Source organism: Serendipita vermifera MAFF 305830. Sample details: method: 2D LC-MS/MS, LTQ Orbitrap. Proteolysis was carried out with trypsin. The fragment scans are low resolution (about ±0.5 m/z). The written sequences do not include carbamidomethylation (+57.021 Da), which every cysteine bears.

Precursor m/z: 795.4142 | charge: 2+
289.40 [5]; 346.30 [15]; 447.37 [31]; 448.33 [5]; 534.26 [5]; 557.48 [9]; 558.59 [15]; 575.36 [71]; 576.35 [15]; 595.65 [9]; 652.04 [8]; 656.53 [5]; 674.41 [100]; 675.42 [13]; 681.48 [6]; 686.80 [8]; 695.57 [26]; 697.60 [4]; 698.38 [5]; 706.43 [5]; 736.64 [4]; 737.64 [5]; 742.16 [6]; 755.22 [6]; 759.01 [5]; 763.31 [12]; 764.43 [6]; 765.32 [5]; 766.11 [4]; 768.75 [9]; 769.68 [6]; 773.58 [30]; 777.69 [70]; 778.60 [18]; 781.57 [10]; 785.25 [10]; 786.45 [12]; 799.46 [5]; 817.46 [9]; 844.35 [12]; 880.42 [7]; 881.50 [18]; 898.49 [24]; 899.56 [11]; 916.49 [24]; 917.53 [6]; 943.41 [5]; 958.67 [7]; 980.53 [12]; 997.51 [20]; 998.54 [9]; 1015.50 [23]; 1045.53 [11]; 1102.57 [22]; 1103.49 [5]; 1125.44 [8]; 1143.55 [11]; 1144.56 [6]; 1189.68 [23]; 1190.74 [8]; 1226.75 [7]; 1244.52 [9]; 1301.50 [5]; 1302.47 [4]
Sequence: SISLSGSNAVVQTGNR
Posterior probability: 0.99
Not ruled out: none in contention
Modified residues: none
Elemental formula: C64H112N22O25
Calculated monoisotopic mass: 1588.8169 Da
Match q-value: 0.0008
Protein match: Glucooligosaccharide oxidase (M408DRAFT_76279, A0A0C3AW24)
Organism: Serendipita vermifera
Stretches of unproven order: S1-I2, N15-R16
Matched peaks:
- 674.41: y6
- 575.36: y5
- 447.37: y4
- 773.58: y7
- 695.57: y14(2+)
- 916.49: b10
- 898.49: b10-H2O
- 1189.68: y12
- 1015.50: b11
- 1102.57: y11
- 997.51: b11-H2O
- 576.35: y5 iso1
- 346.30: y3
- 675.42: y6 iso1
- 786.45: p-H2O(2+)
- 844.35: y8
- 1143.55: b12
- 1045.53: y10
- 1244.52: b13
- 817.46: b9
- 595.65: y12(2+)
- 1190.74: y12 iso1
- 652.04: y13(2+)
- 958.67: y9
- 1226.75: b13-H2O
- 1144.56: b12 iso1
- 917.53: b10 iso1
- 289.40: y2
- 799.46: b9-H2O
- 448.33: y4 iso1
- 1103.49: y11 iso1